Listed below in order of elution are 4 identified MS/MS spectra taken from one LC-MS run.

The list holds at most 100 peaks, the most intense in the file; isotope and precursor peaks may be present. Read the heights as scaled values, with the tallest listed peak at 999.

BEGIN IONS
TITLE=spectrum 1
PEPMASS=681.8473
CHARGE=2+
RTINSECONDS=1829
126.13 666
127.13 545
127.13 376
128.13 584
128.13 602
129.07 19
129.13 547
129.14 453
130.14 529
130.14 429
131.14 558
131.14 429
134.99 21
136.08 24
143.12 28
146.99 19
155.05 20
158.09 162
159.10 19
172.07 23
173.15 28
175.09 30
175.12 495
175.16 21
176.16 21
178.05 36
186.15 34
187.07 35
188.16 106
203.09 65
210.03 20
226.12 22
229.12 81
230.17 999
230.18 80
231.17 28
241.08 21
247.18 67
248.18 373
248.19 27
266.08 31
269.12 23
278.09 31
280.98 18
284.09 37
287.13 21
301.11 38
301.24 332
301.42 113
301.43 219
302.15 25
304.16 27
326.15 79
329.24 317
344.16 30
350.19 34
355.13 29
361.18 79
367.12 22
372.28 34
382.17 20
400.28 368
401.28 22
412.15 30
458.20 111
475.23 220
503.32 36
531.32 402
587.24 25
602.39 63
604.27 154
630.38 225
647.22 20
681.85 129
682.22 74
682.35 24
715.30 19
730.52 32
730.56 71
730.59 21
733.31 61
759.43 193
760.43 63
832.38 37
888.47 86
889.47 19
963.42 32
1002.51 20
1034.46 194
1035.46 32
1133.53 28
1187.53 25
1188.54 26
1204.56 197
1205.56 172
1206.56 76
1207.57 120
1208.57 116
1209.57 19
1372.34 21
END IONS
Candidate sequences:
#1 [TMT6plex]-VAMVEENGER	0.99
Elemental formula: C53[13C]4H96N15[15N]O20S
Monoisotopic mass: 1361.6812 Da
Error: -0.8 ppm
Matched intensity: 80%
Explained peaks: 126.13 reporter ion | 127.13 reporter ion | 127.13 reporter ion | 128.13 reporter ion | 128.13 reporter ion | 129.13 reporter ion | 129.14 reporter ion | 130.14 reporter ion | 130.14 reporter ion | 131.14 reporter ion | 131.14 reporter ion | 158.09 y1-NH3 | 159.10 y1-NH3 13C | 172.07 internal-NG | 175.09 internal-AM-CO | 175.12 y1 | 187.07 internal-GE | 203.09 internal-AM | 229.12 internal-VE | 230.17 intact tag | 231.17 intact tag 13C | 287.13 y2-NH3 | 301.11 internal-ENG | 301.24 a1 | 302.15 internal-AMV | 304.16 y2 | 329.24 b1 | 344.16 y3-NH3 | 361.18 y3 | 372.28 a2 | 400.28 b2 | 401.28 b2 13C | 458.20 y4-NH3 | 475.23 y4 | 503.32 a3 | 531.32 b3 | 587.24 y5-NH3 | 602.39 a4 | 604.27 y5 | 630.38 b4 | 681.85 precursor 2+ | 682.35 precursor 2+ 13C | 715.30 y6-H2O | 733.31 y6 | 759.43 b5 | 760.43 b5 13C | 832.38 y7 | 888.47 b6 | 889.47 b6 13C | 963.42 y8 | 1002.51 b7 | 1034.46 y9 | 1035.46 y9 13C

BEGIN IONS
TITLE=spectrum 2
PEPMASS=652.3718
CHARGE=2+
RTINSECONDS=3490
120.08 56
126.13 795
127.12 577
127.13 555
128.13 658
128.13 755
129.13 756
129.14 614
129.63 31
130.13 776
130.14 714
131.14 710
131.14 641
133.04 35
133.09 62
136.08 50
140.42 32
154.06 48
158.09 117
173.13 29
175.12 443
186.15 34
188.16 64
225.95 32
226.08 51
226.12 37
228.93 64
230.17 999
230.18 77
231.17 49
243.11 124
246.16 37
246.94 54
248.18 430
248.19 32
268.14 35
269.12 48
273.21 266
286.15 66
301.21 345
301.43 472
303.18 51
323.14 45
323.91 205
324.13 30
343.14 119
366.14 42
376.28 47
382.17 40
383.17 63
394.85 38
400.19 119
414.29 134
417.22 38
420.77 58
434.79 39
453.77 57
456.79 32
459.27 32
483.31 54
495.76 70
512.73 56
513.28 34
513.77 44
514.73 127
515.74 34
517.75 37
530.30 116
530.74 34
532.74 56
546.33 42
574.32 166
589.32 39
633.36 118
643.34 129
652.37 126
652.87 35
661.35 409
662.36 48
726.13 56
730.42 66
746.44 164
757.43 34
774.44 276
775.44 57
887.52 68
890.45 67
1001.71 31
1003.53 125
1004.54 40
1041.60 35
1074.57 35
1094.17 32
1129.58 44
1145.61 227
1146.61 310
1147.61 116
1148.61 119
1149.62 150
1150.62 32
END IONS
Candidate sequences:
#1 [TMT6plex]-ALC[Carbamidomethyl]SILNQR	0.99
Elemental formula: C52[13C]4H99N16[15N]O16S
Monoisotopic mass: 1302.7281 Da
Error: +0.7 ppm
Matched intensity: 73%
Explained peaks: 126.13 reporter ion | 127.12 reporter ion | 127.13 reporter ion | 128.13 reporter ion | 128.13 reporter ion | 129.13 reporter ion | 129.14 reporter ion | 130.13 reporter ion | 130.14 reporter ion | 131.14 reporter ion | 131.14 reporter ion | 133.04 imm C(cam) | 158.09 y1-NH3 | 175.12 y1 | 230.17 intact tag | 231.17 intact tag 13C | 273.21 a1 | 286.15 y2-NH3 | 301.21 b1 | 303.18 y2 | 400.19 y3-NH3 | 414.29 b2 | 417.22 y3 | 513.28 y4-NH3 | 530.30 y4 | 546.33 a3 | 574.32 b3 | 633.36 a4 | 643.34 b4-H2O | 652.37 precursor 2+ | 652.87 precursor 2+ 13C | 661.35 b4 | 662.36 b4 13C | 730.42 y6 | 746.44 a5 | 774.44 b5 | 775.44 b5 13C | 887.52 b6 | 890.45 y7 | 1003.53 y8 | 1004.54 y8 13C

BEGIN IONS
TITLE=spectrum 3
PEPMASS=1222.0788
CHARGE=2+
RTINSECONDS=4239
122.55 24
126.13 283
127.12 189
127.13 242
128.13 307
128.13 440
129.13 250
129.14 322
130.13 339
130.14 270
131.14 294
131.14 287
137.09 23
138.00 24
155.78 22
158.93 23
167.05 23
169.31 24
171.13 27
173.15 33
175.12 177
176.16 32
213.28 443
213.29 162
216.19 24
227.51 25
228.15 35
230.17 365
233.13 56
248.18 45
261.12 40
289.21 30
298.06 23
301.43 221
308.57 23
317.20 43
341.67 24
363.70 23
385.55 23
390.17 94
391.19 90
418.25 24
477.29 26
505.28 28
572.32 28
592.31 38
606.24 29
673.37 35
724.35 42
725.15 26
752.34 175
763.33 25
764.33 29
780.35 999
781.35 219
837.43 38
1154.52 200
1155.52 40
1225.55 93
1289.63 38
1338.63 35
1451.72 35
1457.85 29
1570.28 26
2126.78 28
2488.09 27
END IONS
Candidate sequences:
#1 [TMT6plex]-STSSC[Carbamidomethyl]ISSDALLPDPYESER	0.99
Elemental formula: C99[13C]4H164N25[15N]O40S
Monoisotopic mass: 2442.1423 Da
Error: +0.3 ppm
Matched intensity: 79%
Explained peaks: 126.13 reporter ion | 127.12 reporter ion | 127.13 reporter ion | 128.13 reporter ion | 128.13 reporter ion | 129.13 reporter ion | 129.14 reporter ion | 130.13 reporter ion | 130.14 reporter ion | 131.14 reporter ion | 131.14 reporter ion | 175.12 y1 | 230.17 intact tag | 233.13 internal-PY-CO | 261.12 internal-PY | 289.21 a1 | 317.20 b1 | 390.17 internal-PYE | 391.19 y3 | 418.25 b2 | 477.29 a3 | 505.28 b3 | 592.31 b4 | 606.24 internal-PYESE | 724.35 a5 | 752.34 b5 | 763.33 y6-NH3 | 780.35 y6 | 781.35 y6 13C | 1154.52 b9 | 1155.52 b9 13C | 1225.55 b10 | 1289.63 y11 | 1338.63 b11 | 1451.72 b12

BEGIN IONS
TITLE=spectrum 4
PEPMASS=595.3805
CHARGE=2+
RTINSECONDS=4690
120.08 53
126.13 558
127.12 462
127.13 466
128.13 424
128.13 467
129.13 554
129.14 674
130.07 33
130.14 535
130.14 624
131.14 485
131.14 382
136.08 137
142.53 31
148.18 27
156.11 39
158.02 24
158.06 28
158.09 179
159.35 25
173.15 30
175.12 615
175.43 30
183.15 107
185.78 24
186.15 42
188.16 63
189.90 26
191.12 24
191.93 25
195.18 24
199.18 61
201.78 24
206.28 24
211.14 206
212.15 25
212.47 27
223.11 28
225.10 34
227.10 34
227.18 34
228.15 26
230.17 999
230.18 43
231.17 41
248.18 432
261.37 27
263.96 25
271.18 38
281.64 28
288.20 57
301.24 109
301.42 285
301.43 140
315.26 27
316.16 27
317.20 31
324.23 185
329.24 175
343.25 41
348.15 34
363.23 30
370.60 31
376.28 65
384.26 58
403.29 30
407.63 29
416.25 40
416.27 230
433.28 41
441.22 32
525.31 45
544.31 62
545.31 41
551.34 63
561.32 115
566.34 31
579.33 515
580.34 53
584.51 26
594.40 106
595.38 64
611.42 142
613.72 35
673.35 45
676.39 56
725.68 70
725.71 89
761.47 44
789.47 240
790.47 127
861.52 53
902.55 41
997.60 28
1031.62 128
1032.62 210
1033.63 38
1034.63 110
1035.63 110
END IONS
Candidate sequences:
#1 [TMT6plex]-VSYPLLIR	0.99
Elemental formula: C54[13C]4H97N12[15N]O13
Monoisotopic mass: 1188.7433 Da
Error: +2.6 ppm
Matched intensity: 73%
Explained peaks: 126.13 reporter ion | 127.12 reporter ion | 127.13 reporter ion | 128.13 reporter ion | 128.13 reporter ion | 129.13 reporter ion | 129.14 reporter ion | 130.14 reporter ion | 130.14 reporter ion | 131.14 reporter ion | 131.14 reporter ion | 136.08 imm Y | 158.09 y1-NH3 | 175.12 y1 | 230.17 intact tag | 231.17 intact tag 13C | 271.18 y2-NH3 | 288.20 y2 | 301.24 a1 | 324.23 internal-PLL | 329.24 b1 | 348.15 internal-SYP | 384.26 y3-NH3 | 416.27 b2 | 551.34 a3 | 561.32 b3-H2O | 579.33 b3 | 580.34 b3 13C | 595.38 precursor 2+ | 611.42 y5 | 676.39 b4 | 761.47 a5 | 789.47 b5 | 790.47 b5 13C | 861.52 y7 | 902.55 b6

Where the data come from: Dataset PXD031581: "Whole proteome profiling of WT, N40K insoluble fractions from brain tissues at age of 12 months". The analysed material came from Mus musculus. Insoluble proteome of hippocampus from 12-month-old wild-type and N40K transgenic mice (splicing-related Alzheimer's disease model) was profiled to find protein changes in insoluble fractions. Samples were TMT-multiplexed and fractionated by basic pH reverse-phase chromatography before LC-MS/MS. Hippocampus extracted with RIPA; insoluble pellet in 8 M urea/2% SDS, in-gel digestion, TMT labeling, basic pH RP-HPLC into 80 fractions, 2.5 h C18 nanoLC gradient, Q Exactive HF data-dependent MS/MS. The sample: run type: fraction series; material: hippocampus; time: 12 months of age; extract: RIPA-insoluble fraction (8 M urea, 2% SDS); tmt mix: wild type and N40K transgenic; fraction: 28. The sample was digested using trypsin. Fragmentation was carried out by HCD, with Q Exactive HF as the instrument.